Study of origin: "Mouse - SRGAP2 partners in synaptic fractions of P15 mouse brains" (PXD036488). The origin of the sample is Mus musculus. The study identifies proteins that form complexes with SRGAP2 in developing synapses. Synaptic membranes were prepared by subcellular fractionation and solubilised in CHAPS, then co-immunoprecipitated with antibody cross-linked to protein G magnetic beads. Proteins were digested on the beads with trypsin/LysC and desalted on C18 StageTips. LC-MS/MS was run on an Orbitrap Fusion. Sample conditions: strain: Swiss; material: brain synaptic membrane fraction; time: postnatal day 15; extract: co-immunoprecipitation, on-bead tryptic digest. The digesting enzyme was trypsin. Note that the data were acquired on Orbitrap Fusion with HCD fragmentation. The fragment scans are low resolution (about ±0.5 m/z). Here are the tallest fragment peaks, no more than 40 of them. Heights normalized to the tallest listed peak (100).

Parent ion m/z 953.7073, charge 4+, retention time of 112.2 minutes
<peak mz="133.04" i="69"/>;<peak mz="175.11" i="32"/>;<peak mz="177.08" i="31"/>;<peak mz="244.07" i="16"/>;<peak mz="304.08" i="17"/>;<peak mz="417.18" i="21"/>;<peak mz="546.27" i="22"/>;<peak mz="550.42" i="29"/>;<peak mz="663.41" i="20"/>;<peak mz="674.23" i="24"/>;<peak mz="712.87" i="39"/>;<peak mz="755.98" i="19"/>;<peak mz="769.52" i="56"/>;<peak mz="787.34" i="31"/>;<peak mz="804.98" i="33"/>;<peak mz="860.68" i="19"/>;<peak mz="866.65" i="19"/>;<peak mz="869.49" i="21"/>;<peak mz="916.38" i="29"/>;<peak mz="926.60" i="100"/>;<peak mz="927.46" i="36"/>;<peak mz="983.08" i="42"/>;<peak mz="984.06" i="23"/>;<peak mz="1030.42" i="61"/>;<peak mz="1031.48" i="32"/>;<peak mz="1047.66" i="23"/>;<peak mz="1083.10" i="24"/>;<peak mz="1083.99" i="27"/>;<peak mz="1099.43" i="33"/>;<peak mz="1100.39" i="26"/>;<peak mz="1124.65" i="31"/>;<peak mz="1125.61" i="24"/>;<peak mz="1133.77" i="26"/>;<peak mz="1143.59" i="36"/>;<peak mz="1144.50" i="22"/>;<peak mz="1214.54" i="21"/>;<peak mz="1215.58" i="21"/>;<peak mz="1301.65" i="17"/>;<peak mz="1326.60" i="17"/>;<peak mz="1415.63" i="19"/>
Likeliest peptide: SFNNHRPMDPEVIAQDIEATMNSALNELQELER
Assignment confidence: confident
Chemical formula: C160H255N47O57S2; Theoretical neutral mass: 3810.7941 Da; Precursor error: +1.6 ppm; Share of listed intensity explained: 76%; Backbone bonds with an ion: 22 of 32; Protein match: SLIT-ROBO Rho GTPase-activating protein 2 (Srgap2, Q91Z67); Residues: 930-962; Species: Mus musculus; Observed mass: 3810.800 Da
Fragment matches: 175.11 [y1], 304.08 [y2], 417.18 [y3], 546.27 [y4], 674.23 [y5], 787.34 [y6], 916.38 [y7], 1030.42 [y8], 1143.59 [y9], 1214.54 [y10], 1301.65 [y11], 1415.63 [y12], 1099.43 [b9], 550.42 [b9++], 663.41 [b11++], 712.87 [b12++], 769.52 [b13++], 804.98 [b14++], 926.60 [b16++], 983.08 [b17++], 1047.66 [b18++], 1083.10 [b19++], 1133.77 [b20++], 755.98 [b20+++], 866.65 [b23+++], 1124.65 [b20-H2O++], 1326.60 [b24-NH3++ or b24-H2O++], 1031.48 [y8 isotope], 1100.39 [b9 isotope], 1144.50 [y9 isotope]